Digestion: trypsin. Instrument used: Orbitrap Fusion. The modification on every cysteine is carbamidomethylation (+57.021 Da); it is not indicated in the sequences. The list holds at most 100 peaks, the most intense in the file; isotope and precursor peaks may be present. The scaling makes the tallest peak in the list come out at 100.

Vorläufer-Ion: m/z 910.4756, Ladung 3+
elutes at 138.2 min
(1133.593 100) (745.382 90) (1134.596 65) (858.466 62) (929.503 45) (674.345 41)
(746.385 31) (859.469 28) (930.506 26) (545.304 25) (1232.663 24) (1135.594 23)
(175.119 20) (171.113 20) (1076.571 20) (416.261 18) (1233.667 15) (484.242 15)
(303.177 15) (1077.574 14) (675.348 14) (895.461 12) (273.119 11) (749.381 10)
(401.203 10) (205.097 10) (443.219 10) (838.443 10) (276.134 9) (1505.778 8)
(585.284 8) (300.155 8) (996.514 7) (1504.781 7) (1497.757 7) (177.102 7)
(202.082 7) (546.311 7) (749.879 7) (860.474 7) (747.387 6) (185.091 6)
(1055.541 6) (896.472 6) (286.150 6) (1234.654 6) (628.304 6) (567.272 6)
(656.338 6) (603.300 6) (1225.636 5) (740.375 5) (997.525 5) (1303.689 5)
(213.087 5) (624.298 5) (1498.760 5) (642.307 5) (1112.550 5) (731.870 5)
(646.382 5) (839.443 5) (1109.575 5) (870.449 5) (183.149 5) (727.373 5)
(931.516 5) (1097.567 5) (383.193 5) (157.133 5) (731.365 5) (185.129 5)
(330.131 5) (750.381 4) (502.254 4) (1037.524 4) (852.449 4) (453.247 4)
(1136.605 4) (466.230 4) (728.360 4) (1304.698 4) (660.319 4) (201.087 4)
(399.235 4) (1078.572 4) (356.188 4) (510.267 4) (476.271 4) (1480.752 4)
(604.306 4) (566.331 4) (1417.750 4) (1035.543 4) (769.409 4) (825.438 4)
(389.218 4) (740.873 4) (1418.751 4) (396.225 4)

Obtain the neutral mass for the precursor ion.
Computed: 2728.405 Da. Method: (m/z − 1.00728) × 3.

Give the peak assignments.
175.119  y1+
303.177  y2+
416.261  y3+
545.304  y4+
674.345  y5+
745.382  y6+
858.466  y7+
929.503  y8+
1076.571  y9+
1133.593  y10+
1232.663  y11+
1303.689  y12+
1417.750  y13+
1504.781  y14+
1035.543  y20++
171.113  b2+
300.155  b3+
401.203  b4+
502.254  b5+
603.300  b6+
660.319  b7+
870.449  b9+
1055.541  b11+
1112.550  b12+
1225.636  b13+
1497.757  b16+
286.150  y2-NH3+
399.235  y3-NH3+
656.338  y5-H2O+
727.373  y6-H2O+
728.360  y6-NH3+
383.193  b4-H2O+
484.242  b5-H2O+
585.284  b6-H2O+
642.307  b7-H2O+
852.449  b9-H2O+
1037.524  b11-H2O+
157.133  internal AI-CO
177.102  internal GF-CO
185.129  internal AI
201.087  internal AE
202.082  internal SN
205.097  internal GF
273.119  internal SNA
276.134  internal GFA
330.131  internal AEE
389.218  internal GFAI
396.225  internal PLGQ
453.247  internal PLGQG
566.331  internal PLGQGI
546.311  y4+ M+1
604.306  b6+ M+1
675.348  y5+ M+1
746.385  y6+ M+1
747.387  y6+ M+2
859.469  y7+ M+1
860.474  y7+ M+2
930.506  y8+ M+1
931.516  y8+ M+2
1077.574  y9+ M+1
1078.572  y9+ M+2
1134.596  y10+ M+1
1135.594  y10+ M+2
1136.605  y10+ M+3
1233.667  y11+ M+1
1304.698  y12+ M+1
1418.751  y13+ M+1
1498.760  b16+ M+1
1505.778  y14+ M+1

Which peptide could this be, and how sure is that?
  GIETTTGPLGQGISNAVGFAIAEEIQR | 0.99

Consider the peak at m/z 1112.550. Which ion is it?
The signal at m/z 1112.550 corresponds to b12+, namely the first 12 residues (GIETTTGPLGQG), charge 1+.

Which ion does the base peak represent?
mz=1133.593; ion=y10+; description=the last 10 residues (GFAIAEEIQR), charge 1+

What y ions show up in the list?
y1, y2, y3, y4, y5, y6, y7, y8, y9, y10, y11, y12, y13, y14 and y20.